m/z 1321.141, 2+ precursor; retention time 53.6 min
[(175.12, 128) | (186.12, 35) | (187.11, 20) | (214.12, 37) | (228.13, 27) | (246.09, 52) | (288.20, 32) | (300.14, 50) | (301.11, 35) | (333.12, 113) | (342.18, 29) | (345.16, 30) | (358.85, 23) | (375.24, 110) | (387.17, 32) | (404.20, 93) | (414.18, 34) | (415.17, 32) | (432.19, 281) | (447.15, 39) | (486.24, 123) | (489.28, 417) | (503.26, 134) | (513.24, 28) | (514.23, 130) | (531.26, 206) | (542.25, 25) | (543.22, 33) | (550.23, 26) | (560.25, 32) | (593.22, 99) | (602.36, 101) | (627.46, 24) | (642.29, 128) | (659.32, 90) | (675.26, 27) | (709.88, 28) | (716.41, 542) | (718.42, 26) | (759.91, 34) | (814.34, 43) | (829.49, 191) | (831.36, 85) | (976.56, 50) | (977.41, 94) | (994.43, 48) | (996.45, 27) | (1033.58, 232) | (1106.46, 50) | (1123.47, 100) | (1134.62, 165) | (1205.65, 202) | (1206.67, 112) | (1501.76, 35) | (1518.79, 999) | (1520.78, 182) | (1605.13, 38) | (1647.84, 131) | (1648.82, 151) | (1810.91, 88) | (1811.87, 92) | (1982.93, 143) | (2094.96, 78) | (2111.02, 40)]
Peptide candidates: {"VSMNVQGDYEPTDATGFININSLR": 0.99}
Monoisotopic mass: 2640.2490 Da; Share of listed intensity explained: 82%; Protein's organism: Homo sapiens; Precursor neutral mass: 2640.267 Da; Order not shown by the fragments: V1-S2, M3-N4, G7-D8, P11-D13
Peak identities: 175.12: y1 +R, 288.20: y2 +L, 375.24: y3 +S, 489.28: y4 +N, 602.36: y5 +I, 716.41: y6 +N, 829.49: y7 +I, 976.56: y8 +F, 1033.58: y9 +G, 1134.62: y10 +T, 1205.65: y11 +A, 1518.79: y14 +PTD, 759.91: y14^2, 1647.84: y15 +E, 1810.91: y16 +Y, 1982.93: y18 +GD, 2111.02: y19 +Q, 187.11: b2 +VS, 432.19: b4 +MN, 531.26: b5 +V, 659.32: b6 +Q, 831.36: b8 +GD, 994.43: b9 +Y, 1123.47: b10 +E, 1501.76: y14-17, 300.14: b3-18, 414.18: b4-18, 415.17: b4-17, 513.24: b5-18, 514.23: b5-17, 642.29: b6-17, 814.34: b8-17, 977.41: b9-17, 1106.46: b10-17, 404.20: a4, 503.26: a5, 186.12: int NV-28, 214.12: int NV, 228.13: int VQ, 246.09: int MN, 301.11: int QGD, 333.12: int SMN, 342.18: int NVQ, 345.16: int MNV

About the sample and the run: The biological source of the sample is Homo sapiens. Method used for fragmentation: HCD.